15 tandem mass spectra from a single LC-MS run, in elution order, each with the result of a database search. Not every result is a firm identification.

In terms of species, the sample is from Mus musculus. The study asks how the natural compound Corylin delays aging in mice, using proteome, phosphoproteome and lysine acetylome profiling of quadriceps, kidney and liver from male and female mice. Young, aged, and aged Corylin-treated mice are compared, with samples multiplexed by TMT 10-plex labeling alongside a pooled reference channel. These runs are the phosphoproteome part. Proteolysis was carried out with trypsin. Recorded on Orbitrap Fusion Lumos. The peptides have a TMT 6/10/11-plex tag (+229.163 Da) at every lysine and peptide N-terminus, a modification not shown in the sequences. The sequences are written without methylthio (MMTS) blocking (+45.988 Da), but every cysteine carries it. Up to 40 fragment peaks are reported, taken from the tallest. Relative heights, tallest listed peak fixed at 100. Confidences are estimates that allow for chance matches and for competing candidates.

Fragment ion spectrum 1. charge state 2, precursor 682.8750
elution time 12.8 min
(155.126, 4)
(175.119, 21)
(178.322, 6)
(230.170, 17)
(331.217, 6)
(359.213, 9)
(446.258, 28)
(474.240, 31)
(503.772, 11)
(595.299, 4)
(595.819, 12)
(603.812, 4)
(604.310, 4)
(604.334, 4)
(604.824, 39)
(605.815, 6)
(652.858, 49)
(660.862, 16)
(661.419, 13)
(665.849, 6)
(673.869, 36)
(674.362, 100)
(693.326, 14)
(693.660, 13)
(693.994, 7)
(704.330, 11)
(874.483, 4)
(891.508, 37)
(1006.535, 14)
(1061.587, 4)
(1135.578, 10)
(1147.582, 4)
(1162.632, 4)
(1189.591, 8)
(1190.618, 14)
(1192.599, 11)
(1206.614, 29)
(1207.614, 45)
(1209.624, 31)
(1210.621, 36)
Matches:
  EDTEKER | high, 99%
What each peak is:
y1	175.119
cleaved tag	230.170
a1	331.217
b1	359.213
y5^2+	446.258
b2	474.240
y6^2+	503.772
b6^2+	595.819
y3	661.419
precursor-18^2+	673.869
precursor-17^2+	674.362
b4	704.330
y5-17	874.483
y5	891.508
y6	1006.535
b5	1061.587

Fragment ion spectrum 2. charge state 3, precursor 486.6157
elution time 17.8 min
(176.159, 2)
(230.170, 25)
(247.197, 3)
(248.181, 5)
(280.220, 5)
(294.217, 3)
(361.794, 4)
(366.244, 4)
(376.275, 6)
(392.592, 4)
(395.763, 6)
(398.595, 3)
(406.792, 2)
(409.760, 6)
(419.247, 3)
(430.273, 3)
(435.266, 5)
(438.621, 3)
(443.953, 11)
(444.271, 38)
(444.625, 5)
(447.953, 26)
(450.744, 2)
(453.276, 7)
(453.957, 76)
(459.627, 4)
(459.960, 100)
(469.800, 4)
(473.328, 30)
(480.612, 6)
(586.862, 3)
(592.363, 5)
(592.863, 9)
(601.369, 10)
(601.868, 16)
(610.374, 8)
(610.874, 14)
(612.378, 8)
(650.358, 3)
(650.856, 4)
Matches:
  KSGSS[Phospho]PK | fairly high, 95%
What each peak is:
cleaved tag	230.170
b1^2+	294.217
b3^2+	366.244
y1	376.275
b4^2+	409.760
b5-98^2+	444.271
precursor-98^3+	453.957
y2	473.328
precursor-18^3+	480.612

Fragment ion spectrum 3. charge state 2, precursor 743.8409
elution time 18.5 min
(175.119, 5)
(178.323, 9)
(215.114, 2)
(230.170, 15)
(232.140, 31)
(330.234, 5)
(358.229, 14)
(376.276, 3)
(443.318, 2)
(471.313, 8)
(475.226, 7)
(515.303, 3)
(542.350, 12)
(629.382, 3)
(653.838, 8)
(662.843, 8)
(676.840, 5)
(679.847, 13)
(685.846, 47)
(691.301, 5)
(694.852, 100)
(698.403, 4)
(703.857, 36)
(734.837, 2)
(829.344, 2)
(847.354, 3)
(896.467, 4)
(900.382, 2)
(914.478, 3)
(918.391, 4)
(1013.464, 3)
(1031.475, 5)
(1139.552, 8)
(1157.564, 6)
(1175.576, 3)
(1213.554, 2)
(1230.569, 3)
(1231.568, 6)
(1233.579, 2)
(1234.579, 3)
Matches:
  QLASS[Phospho]SEAGDGR | fairly high, 95%
What each peak is:
y1	175.119
y2-17	215.114
cleaved tag	230.170
y2	232.140
a1	330.234
b1	358.229
a2	443.318
b2	471.313
y5	475.226
b3	542.350
b4	629.382
y7	691.301
precursor-98^2+	694.852
b5-98	698.403
precursor-18^2+	734.837
y9-98	847.354
b7-98	914.478
y10-98	918.391
y11-98	1031.475
b10-98	1157.564

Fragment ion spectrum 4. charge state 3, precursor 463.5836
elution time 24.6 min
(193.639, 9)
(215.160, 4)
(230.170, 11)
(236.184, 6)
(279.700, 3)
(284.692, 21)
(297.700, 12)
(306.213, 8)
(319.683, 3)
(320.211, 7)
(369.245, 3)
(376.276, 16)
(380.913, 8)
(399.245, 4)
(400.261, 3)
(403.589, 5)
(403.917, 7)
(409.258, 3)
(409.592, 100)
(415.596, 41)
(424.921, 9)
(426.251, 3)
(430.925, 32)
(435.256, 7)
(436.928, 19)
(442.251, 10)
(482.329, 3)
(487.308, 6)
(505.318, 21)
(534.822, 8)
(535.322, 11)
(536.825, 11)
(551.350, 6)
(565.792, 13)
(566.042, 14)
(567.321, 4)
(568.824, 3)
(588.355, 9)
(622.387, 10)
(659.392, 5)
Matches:
  RLS[Phospho]AM[Oxidation]EK | high, 99%
What each peak is:
b1^2+	193.639
cleaved tag	230.170
b3-98^2+	284.692
b4-98^2+	320.211
y1	376.276
precursor-98^3+	430.925
precursor-64^3+	442.251
b2-17	482.329
y2-18	487.308
y2	505.318
y3-64	588.355
y4-64	659.392

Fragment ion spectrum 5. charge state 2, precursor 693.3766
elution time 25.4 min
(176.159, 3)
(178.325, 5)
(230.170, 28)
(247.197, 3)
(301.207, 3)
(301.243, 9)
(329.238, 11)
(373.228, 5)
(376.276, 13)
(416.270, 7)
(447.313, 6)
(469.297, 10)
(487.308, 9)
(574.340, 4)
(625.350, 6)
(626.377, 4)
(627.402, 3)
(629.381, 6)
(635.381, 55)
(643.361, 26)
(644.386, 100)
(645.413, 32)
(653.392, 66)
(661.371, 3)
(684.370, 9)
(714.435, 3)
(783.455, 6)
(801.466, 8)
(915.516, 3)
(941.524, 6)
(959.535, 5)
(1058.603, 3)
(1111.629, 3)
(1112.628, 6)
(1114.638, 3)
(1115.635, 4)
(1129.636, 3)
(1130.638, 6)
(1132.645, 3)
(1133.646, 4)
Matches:
  VSASS[Phospho]PTAK | high, 98%
What each peak is:
cleaved tag	230.170
a1	301.243
b1	329.238
y1	376.276
b2	416.270
y2	447.313
b3-18	469.297
b3	487.308
b4	574.340
y4-18	627.402
b5-98	643.361
precursor-98^2+	644.386
y4	645.413
precursor-18^2+	684.370
y5-98	714.435
y6-98	801.466
y8-98	959.535

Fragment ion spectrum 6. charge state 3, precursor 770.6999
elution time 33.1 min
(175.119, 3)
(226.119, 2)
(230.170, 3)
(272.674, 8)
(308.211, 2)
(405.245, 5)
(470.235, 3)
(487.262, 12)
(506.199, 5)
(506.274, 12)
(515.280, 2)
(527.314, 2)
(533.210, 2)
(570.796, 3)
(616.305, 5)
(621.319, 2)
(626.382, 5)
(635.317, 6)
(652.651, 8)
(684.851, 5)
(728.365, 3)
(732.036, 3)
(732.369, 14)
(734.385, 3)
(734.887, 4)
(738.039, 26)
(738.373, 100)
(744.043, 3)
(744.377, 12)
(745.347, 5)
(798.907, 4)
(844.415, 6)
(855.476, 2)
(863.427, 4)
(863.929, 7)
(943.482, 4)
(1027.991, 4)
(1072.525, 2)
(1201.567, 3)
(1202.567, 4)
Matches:
  ASRVPS[Phospho]SDEEVVEEPQSR | fairly high, 90%
  ASRVPSS[Phospho]DEEVVEEPQSR | very low, 5%
What each peak is for the leading candidate:
y1	175.119
PQ internal	226.119
cleaved tag	230.170
b3^2+	272.674
b6-98^2+	405.245
y4-17	470.235
y4	487.262
b8-98^2+	506.274
b3-17	527.314
b9-98^2+	570.796
y5	616.305
b4-17	626.382
b10-98^2+	635.317
b11-98^2+	684.851
b12-98^2+	734.385
b12-98^2+ iso1	734.887
precursor-98^3+	738.039
y6	745.347
b13-98^2+	798.907
y7	844.415
b14-98^2+	863.427
b14-98^2+ iso1	863.929
y8	943.482
y9	1072.525
y10	1201.567
y10 iso1	1202.567

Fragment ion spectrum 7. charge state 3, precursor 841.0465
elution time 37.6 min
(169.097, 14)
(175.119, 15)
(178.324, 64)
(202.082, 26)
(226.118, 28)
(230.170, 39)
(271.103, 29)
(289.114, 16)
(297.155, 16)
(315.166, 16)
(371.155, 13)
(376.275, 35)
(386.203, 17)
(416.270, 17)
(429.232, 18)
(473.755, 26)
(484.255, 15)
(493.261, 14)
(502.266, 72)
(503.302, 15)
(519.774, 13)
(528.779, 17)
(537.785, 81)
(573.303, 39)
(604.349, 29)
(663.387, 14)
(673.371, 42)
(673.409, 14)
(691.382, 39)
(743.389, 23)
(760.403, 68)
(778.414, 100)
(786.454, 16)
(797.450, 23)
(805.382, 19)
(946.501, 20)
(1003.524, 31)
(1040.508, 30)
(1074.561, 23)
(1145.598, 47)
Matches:
  SVSTSSPAGAAIASTSGASNNSSS[Phospho]N | medium, 75%
  SVSTSSPAGAAIASTSGASNNSS[Phospho]SN | very low, 10%
What each peak is for the leading candidate:
y2-98	202.082
PAG internal	226.118
cleaved tag	230.170
y3-98	289.114
PAGA internal	297.155
b2	416.270
b3	503.302
b4	604.349
a5	663.387
b5-18	673.371
b5	691.382
b6-18	760.403
b6	778.414
b8	946.501
b9	1003.524
b10	1074.561
b11	1145.598

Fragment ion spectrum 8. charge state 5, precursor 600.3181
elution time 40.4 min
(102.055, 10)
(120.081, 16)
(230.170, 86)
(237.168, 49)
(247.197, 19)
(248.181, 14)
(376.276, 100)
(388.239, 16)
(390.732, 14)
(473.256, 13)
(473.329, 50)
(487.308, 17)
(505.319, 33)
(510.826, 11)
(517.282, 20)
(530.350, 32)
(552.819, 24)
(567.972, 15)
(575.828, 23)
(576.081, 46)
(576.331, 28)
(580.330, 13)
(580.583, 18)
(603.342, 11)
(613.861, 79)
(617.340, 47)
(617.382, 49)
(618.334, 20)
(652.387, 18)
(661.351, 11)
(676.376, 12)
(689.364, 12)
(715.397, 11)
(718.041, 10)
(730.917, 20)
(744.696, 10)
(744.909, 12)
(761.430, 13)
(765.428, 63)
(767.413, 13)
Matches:
  NEPEVAKPHS[Phospho]PPEETSISGPK | fairly high, 85%
What each peak is:
E immonium	102.055
cleaved tag	230.170
y2^2+	237.168
y1	376.276
b2	473.256
y2	473.329
y3	530.350
b7^2+	613.861
y4	617.382
b9^2+	730.917
b10-98^2+	765.428

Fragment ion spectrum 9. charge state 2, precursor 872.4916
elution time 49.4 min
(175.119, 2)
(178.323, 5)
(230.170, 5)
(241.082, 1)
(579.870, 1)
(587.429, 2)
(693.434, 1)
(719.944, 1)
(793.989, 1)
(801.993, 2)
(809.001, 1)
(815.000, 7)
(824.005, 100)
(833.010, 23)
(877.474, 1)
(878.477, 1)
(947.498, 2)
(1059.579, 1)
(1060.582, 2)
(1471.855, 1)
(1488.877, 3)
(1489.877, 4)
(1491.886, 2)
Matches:
  KLS[Phospho]LTSSLNSR | fairly high, 85%
What each peak is:
y1	175.119
cleaved tag	230.170
b1	587.429
y8	877.474
y10-98	1059.579

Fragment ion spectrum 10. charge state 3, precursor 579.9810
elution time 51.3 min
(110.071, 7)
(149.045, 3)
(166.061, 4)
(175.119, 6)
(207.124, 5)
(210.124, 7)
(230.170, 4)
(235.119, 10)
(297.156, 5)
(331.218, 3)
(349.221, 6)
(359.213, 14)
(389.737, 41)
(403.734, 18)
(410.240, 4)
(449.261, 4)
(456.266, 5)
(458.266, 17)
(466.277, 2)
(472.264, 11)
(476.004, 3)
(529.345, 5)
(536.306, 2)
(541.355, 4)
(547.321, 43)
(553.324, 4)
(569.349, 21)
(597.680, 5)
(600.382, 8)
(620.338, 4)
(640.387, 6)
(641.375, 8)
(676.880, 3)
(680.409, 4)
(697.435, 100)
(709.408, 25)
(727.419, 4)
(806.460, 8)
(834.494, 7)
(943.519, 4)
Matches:
  EPLAS[Phospho]PHPAQLLR | high, 99%
What each peak is:
H immonium	110.071
y1	175.119
PH-28 internal	207.124
cleaved tag	230.170
PH internal	235.119
PAQ internal	297.156
a1	331.218
y6^2+	349.221
b1	359.213
PAQL internal	410.240
b2	456.266
y8^2+	466.277
b7-98^2+	472.264
y4	529.345
y10-98^2+	536.306
a3	541.355
precursor-98^3+	547.321
b3	569.349
y5	600.382
b10-98^2+	620.338
b4	640.387
y12-98^2+	641.375
b11-98^2+	676.880
y6-17	680.409
y6	697.435
b5-98	709.408
b6-98	806.460
y7	834.494
b7-98	943.519

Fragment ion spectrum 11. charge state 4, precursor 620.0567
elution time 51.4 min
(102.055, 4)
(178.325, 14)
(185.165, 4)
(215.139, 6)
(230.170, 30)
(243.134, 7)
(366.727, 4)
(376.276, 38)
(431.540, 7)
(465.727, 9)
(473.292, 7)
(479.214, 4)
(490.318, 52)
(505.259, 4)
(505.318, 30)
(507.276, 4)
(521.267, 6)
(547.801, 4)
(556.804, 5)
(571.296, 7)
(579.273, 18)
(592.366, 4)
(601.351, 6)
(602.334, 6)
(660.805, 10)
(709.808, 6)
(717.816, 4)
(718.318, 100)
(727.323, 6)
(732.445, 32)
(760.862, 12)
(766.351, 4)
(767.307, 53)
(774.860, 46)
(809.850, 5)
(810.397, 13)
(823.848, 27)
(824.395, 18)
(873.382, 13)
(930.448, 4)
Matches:
  EADRNDS[Phospho]GTYDLVLENK | low, 60%
  EADRNDSGT[Phospho]YDLVLENK | low, 40%
What each peak is for the leading candidate:
E immonium	102.055
LE-28 internal	215.139
cleaved tag	230.170
LE internal	243.134
y4^2+	366.727
y1	376.276
b6^2+	465.727
y2-17	473.292
y2	490.318
b9-98^2+	579.273
y3-18	601.351
y3-17	602.334
b10-98^2+	660.805
b11-98^2+	718.318
y4	732.445
b11^2+	767.307
b12-98^2+	774.860
b12^2+	823.848
b13-98^2+	824.395
b13^2+	873.382
b6	930.448

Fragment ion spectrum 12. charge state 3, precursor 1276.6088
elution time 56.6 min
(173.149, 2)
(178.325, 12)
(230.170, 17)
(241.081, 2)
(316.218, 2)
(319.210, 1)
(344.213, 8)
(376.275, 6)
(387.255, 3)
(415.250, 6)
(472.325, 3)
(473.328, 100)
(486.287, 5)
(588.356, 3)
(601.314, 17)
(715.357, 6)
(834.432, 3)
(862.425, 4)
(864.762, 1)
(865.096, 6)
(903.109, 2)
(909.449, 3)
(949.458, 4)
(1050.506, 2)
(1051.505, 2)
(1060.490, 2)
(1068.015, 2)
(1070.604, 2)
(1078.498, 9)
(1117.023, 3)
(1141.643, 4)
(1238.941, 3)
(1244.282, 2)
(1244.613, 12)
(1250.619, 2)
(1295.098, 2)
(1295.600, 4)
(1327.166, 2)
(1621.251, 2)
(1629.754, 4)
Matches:
  NAADNFSEPS[Phospho]ESSGAITARDEIDAPNASLDPK | very low, 30%
  NAADNFSEPSES[Phospho]SGAITARDEIDAPNASLDPK | very low, 25%
  NAADNFSEPSESS[Phospho]GAITARDEIDAPNASLDPK | very low, 20%
  NAADNFSEPSESSGAIT[Phospho]ARDEIDAPNASLDPK | very low, 15%
What each peak is for the leading candidate:
cleaved tag	230.170
a1	316.218
b1	344.213
y1	376.275
a2	387.255
b2	415.250
y2	473.328
b3	486.287
y3	588.356
b4	601.314
b5	715.357
a6	834.432
b6	862.425
b7	949.458
a8	1050.506
a8 iso1	1051.505
b8-18	1060.490
y8	1070.604
b8	1078.498
y9	1141.643
b23-98^2+	1295.098
b23-98^2+ iso1	1295.600

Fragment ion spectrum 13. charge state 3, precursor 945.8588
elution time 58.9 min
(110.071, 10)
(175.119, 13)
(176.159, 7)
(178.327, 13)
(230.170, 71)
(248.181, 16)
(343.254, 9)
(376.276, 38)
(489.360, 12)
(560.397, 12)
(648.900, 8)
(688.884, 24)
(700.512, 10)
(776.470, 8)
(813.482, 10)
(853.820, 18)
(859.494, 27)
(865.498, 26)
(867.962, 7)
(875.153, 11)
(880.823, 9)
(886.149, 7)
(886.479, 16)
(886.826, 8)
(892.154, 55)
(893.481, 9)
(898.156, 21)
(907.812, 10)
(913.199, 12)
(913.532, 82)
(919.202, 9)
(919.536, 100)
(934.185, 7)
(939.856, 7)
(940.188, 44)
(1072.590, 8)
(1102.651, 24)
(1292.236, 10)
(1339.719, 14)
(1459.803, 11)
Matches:
  LKGTEDELDKY[Phospho]SEALK | high, 98%
What each peak is:
cleaved tag	230.170
b1	343.254
y1	376.276
y2	489.360
y3	560.397
y7^2+	688.884
b2	700.512
y5	776.470
precursor-98^3+	913.199
precursor-18^3+	939.856
precursor-17^3+	940.188
b6	1102.651
b9	1459.803

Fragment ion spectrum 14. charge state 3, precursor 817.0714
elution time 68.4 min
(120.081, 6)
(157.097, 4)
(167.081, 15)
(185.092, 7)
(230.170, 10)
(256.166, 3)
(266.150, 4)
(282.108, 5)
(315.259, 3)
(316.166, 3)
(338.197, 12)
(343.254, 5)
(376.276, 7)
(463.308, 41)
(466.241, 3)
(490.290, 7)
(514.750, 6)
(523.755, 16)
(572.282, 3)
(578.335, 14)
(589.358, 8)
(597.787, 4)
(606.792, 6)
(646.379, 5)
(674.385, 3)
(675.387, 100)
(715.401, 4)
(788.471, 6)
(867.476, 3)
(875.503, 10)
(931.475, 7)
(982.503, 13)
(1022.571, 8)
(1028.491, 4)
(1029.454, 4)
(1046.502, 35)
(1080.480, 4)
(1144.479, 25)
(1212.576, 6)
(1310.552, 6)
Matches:
  IM[Oxidation]VGS[Phospho]TDDPSVFSLPDSK | fairly high, 85%
  IM[Oxidation]VGST[Phospho]DDPSVFSLPDSK | very low, 15%
What each peak is for the leading candidate:
F immonium	120.081
VG internal	157.097
PS-18 internal	167.081
PS internal	185.092
cleaved tag	230.170
a1	315.259
y4^2+	338.197
b1	343.254
y1	376.276
y2	463.308
b2	490.290
y3	578.335
b3	589.358
b4	646.379
y4	675.387
b5-98	715.401
y5	788.471
y6	875.503
b7-98	931.475
y7	1022.571
b7	1029.454
b8-98	1046.502
b8-64	1080.480
b8	1144.479
b10-18	1310.552

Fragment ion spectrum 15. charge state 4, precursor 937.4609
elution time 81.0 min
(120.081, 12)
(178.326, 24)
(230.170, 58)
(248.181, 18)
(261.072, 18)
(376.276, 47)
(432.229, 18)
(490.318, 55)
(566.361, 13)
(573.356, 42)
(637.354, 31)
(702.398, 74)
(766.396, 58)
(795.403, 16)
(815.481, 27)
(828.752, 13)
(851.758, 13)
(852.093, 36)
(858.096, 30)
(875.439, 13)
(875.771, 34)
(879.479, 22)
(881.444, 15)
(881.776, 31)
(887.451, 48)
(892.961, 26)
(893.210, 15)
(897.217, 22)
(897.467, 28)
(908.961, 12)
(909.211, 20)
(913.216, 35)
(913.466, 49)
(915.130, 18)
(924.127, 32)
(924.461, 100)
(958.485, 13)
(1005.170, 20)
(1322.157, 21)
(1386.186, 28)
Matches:
  SDLSRELEEISERLEEAGGATS[Phospho]AQIEM[Oxidation]NK | low, 40%
  SDLSRELEEISERLEEAGGAT[Phospho]SAQIEM[Oxidation]NK | very low, 20%
  SDLS[Phospho]RELEEISERLEEAGGATSAQIEM[Oxidation]NK | very low, 15%
  SDLSRELEEIS[Phospho]ERLEEAGGATSAQIEM[Oxidation]NK | very low, 10%
What each peak is for the leading candidate:
cleaved tag	230.170
y1	376.276
b2	432.229
y2	490.318
y3-64	573.356
y3	637.354
y4-64	702.398
y4	766.396
y5-64	815.481
y5	879.479